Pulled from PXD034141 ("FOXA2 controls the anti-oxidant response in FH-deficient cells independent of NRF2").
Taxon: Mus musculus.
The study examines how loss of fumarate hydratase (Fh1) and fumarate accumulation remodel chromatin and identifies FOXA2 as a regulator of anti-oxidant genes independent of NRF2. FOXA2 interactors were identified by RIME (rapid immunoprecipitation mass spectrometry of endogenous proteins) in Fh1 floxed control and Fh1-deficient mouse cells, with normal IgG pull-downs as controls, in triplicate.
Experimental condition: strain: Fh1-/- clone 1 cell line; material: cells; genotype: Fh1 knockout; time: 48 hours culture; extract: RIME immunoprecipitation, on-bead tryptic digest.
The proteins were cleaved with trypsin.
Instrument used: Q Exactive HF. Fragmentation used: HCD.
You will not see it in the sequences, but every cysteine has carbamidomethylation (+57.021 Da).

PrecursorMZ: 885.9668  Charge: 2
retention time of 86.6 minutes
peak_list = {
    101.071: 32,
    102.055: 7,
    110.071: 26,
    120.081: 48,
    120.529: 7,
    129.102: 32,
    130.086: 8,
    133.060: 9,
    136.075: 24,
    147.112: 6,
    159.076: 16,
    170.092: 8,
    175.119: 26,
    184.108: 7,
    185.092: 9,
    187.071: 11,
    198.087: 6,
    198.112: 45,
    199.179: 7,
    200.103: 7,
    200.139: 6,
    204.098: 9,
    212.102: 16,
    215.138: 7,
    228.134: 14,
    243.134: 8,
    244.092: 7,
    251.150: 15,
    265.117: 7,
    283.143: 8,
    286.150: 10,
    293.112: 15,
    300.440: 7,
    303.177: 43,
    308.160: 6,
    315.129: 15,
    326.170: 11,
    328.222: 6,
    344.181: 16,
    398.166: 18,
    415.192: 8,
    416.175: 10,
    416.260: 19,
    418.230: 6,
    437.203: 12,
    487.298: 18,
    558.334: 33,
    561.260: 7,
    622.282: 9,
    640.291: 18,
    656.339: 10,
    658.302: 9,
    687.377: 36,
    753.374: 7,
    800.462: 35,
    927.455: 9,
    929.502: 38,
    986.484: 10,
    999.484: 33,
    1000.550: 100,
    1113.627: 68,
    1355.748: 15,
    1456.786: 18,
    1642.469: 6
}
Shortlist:
1. DAQTK(+114.03)LAELEAALQR - 90%
Formula: C75H127N21O28 | Monoisotopic mass: 1769.9159 Da | Precursor mass error: +1.8 ppm | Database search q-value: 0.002 | Source protein: Keratin, type II cytoskeletal 8 (Krt8, P11679) | Observed mass: 1769.919 Da | Order not fixed by the main ion series: D1-A2, L6-A7
Fragment annotation: 175.119 -> y1 +R; 303.177 -> y2 +Q; 416.260 -> y3 +L; 487.298 -> y4 +A; 558.334 -> y5 +A; 687.377 -> y6 +E; 800.462 -> y7 +L; 929.502 -> y8 +E; 1113.627 -> y10 +LA; 1355.748 -> y11 +K(+114.03); 1456.786 -> y12 +T; 187.071 -> b2 +DA; 315.129 -> b3 +Q; 416.175 -> b4 +T; 658.302 -> b5 +K(+114.03); 286.150 -> y2-NH3; 398.166 -> b4-H2O; 640.291 -> b5-H2O; 753.374 -> b6-H2O; 159.076 -> a2; 200.103 -> internal AQ; 215.138 -> internal EL-CO; 243.134 -> internal EL; 326.170 -> internal TK(+114.03)-H2O; 344.181 -> internal TK(+114.03); 101.071 -> immonium Q; 102.055 -> immonium E